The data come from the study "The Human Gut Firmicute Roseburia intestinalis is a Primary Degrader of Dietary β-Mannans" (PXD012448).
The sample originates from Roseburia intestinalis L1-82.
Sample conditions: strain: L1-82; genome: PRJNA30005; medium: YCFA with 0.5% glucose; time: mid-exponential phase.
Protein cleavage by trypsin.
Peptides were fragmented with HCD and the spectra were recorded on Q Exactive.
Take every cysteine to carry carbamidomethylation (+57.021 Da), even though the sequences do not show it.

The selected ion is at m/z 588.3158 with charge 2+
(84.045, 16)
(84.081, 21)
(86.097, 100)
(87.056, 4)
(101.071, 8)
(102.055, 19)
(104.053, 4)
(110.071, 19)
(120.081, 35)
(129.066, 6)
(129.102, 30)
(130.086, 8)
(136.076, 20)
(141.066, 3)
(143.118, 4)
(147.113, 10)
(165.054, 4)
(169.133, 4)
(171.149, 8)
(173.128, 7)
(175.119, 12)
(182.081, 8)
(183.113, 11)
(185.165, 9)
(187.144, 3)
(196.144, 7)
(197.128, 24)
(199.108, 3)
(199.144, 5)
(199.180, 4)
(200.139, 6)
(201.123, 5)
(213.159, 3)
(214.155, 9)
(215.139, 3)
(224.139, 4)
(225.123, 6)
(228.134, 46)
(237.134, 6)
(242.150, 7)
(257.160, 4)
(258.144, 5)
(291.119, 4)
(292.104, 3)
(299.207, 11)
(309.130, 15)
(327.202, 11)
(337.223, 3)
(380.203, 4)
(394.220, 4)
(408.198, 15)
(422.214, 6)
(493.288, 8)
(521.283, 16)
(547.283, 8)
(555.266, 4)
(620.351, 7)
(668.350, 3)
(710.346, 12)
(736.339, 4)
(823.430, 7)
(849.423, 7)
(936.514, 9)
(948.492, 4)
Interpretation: AGVVIGNHVFY, secure
Mods: none
Elemental formula: C56H82N14O14
Calculated mass: 1174.6135 Da
Intensity explained: 52%
Protein match: SH3 domain protein (sleB_3, C7G5R8)
Location: 462-472
Organism: Roseburia intestinalis
Neutral mass: 1174.617 Da
Peak annotations: {"86.097": "imm. L/I", "87.056": "imm. N", "101.071": "a2", "110.071": "imm. H", "120.081": "imm. F", "129.066": "b2", "136.076": "imm. Y", "171.149": "internal VV-CO", "182.081": "y1", "185.165": "internal VI-CO", "199.144": "internal VV", "200.139": "a3", "213.159": "internal VI", "228.134": "b3", "237.134": "internal HV", "299.207": "a4", "309.130": "internal GNH", "327.202": "b4", "408.198": "internal GNHV", "422.214": "internal IGNH", "736.339": "y6", "849.423": "y7", "948.492": "y8"}